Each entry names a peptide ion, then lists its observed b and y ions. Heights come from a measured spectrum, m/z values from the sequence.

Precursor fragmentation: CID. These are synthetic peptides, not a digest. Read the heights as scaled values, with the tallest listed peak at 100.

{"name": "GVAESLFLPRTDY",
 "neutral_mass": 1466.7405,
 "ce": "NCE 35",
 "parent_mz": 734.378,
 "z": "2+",
 "MZ": [357.177,444.209,554.257,557.293,620.814,643.841,651.310,656.333,704.361,705.867,764.394,817.445,911.462,914.498,1024.546,1070.599,1111.578,1171.647],
 "h": [2,1,3,11,1,7,100,3,13,4,27,49,36,2,5,3,5,1],
 "assignment": ["b4+","b5+","y4+","b6+","y10++","b12++","y5+","y11++","b7+","y12++","y6+","b8+","y7+","b9+","y8+","b10+","y9+","b11+"]}

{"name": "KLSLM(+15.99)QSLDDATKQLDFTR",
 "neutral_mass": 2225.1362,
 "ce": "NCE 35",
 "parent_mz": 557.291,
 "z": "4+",
 "MZ": [175.119,242.186,295.173,326.177,329.218,359.202,390.206,398.875,402.718,423.235,437.218,442.302,454.253,459.260,474.912,483.254,504.777,516.773,525.940,538.262,540.296,546.609,563.634,574.287,589.338,595.621,597.809,601.977,609.805,633.316,651.346,655.323,660.329,662.326,684.682,700.021,711.865,717.396,724.377,755.381,779.405,788.406,804.428,819.410,844.948,902.461,917.512],
 "h": [2,1,3,2,1,2,3,2,7,7,7,6,3,10,4,2,11,12,5,16,19,7,1,5,8,5,14,6,6,100,6,72,8,5,9,12,20,2,6,8,4,14,7,5,2,2,2],
 "assignment": ["y1+","b2+","b5++","y5++","b3+","b6++","y6++","y10+++","b7++","y3+","y11+++","b4+","y7++","b8++","y12+++","b13+++","y8++","b9++","b14+++","y4+","y9++","y14+++","b15+++","b10++","b5+","y15+++","y10++","b16+++","b11++","y16+++","y5+","y11++","b12++","y17+++","b18+++","y18+++","y12++","b6+","b13++","y13++","y6+","b14++","b7+","y14++","b15++","b16++","b8+"]}

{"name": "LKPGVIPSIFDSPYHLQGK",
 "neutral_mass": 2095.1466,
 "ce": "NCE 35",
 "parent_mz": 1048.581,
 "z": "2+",
 "MZ": [339.239,445.277,495.329,582.336,608.413,745.399,801.420,826.446,842.452,850.954,879.465,882.988,905.582,927.991,929.484,947.017,975.528,992.039,1167.677,1191.579,1254.709,1304.663,1391.695,1488.748,1514.825,1601.832,1651.884,1700.901,1764.968,1854.975],
 "h": [5,1,3,2,9,6,4,2,5,1,1,2,4,100,36,7,3,4,23,13,2,1,4,84,1,15,5,1,6,6],
 "assignment": ["b3+","y4+","b5+","y5+","b6+","y6+","y14++","b15++","y7+","y15++","y16++","b16++","b9+","y17++","y8+","b17++","b18++","y18++","b11+","y10+","b12+","y11+","y12+","y13+","b14+","y14+","b15+","y15+","b16+","y17+"]}

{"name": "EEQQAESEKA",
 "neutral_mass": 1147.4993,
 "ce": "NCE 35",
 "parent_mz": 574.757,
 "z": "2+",
 "MZ": [218.150,347.193,387.151,434.225,445.714,510.236,515.210,530.233,563.267,634.304,715.289,762.363,802.321,890.421,931.364],
 "h": [29,25,3,100,17,3,5,20,75,88,10,47,5,15,24],
 "assignment": ["y2+","y3+","b3+","y4+","y8++","y9++","b4+","b9++","y5+","y6+","b6+","y7+","b7+","y8+","b8+"]}

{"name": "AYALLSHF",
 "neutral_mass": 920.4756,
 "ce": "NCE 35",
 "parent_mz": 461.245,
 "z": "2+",
 "MZ": [166.086,235.108,252.134,303.145,306.145,344.195,378.706,390.177,419.229,425.727,503.261,532.313,616.345,619.345,687.382,756.404],
 "h": [8,42,3,7,26,2,6,31,25,3,44,22,34,5,100,24],
 "assignment": ["y1+","b2+","y4++","y2+","b3+","y6++","b7++","y3+","b4+","y7++","y4+","b5+","y5+","b6+","y6+","b7+"]}

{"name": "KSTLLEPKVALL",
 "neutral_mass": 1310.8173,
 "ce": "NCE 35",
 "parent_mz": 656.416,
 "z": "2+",
 "MZ": [216.134,245.186,385.226,415.292,430.266,441.787,449.274,498.329,534.327,543.350,548.852,590.869,592.368,640.439,672.393,769.445,882.566,897.540,995.650,996.609,1067.646,1096.698,1180.730,1183.730],
 "h": [4,10,4,10,12,2,2,14,20,88,6,73,18,86,100,33,31,18,10,27,24,18,6,33],
 "assignment": ["b2+","y2+","b7++","y4+","b4+","y8++","b8++","y9++","b10++","b5+","y10++","b11++","y11++","y6+","b6+","b7+","y8+","b8+","y9+","b9+","b10+","y10+","b11+","y11+"]}

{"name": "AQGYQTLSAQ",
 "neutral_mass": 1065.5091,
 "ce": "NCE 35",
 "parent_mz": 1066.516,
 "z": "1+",
 "MZ": [418.230,420.188,519.277,548.246,647.336,649.294,762.378,810.399,849.410,867.421,920.447],
 "h": [1,3,8,11,8,12,76,3,42,28,100],
 "assignment": ["y4+","b4+","y5+","b5+","y6+","b6+","b7+","y7+","b8+","y8+","b9+"]}

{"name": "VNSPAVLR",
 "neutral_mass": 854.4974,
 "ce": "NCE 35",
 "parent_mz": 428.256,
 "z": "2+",
 "MZ": [175.119,214.119,278.184,288.203,301.151,321.700,387.271,398.203,458.309,555.361,568.309,642.393,681.393,756.436],
 "h": [8,60,8,15,35,12,6,2,8,75,4,100,2,8],
 "assignment": ["y1+","b2+","y5++","y2+","b3+","y6++","y3+","b4+","y4+","y5+","b6+","y6+","b7+","y7+"]}

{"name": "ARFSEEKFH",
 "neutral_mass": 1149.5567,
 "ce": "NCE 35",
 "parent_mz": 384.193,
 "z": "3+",
 "MZ": [156.077,216.124,228.146,231.627,280.645,296.148,303.145,345.166,360.669,375.214,431.240,462.246,498.251,560.283,591.289,689.325,720.331,848.426],
 "h": [25,7,9,4,40,5,35,2,5,39,21,32,16,21,100,4,14,4],
 "assignment": ["y1+","y3++","b2+","b4++","y4++","b5++","y2+","y5++","b6++","b3+","y3+","b4+","b8++","y4+","b5+","y5+","b6+","b7+"]}

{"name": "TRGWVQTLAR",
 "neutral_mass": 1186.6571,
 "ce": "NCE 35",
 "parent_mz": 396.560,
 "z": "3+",
 "MZ": [158.092,246.156,294.677,300.666,359.240,364.696,415.219,460.288,471.761,501.257,588.346,600.325],
 "h": [8,23,31,38,31,100,23,92,23,23,23,31],
 "assignment": ["b3++","y2+","y5++","b5++","y3+","b6++","b7++","y4+","b8++","b4+","y5+","b5+"]}

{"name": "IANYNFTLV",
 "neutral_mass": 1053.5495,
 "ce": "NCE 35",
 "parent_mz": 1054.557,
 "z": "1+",
 "MZ": [576.278,593.329,723.346,756.393,824.394,870.436,937.478],
 "h": [8,7,18,3,31,3,100],
 "assignment": ["b5+","y5+","b6+","y6+","b7+","y7+","b8+"]}

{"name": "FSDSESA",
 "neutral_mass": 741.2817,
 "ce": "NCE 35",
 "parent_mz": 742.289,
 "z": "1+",
 "MZ": [235.108,350.135,393.162,437.167,508.189,566.209,595.221,653.241],
 "h": [2,12,3,18,5,100,3,54],
 "assignment": ["b2+","b3+","y4+","b4+","y5+","b5+","y6+","b6+"]}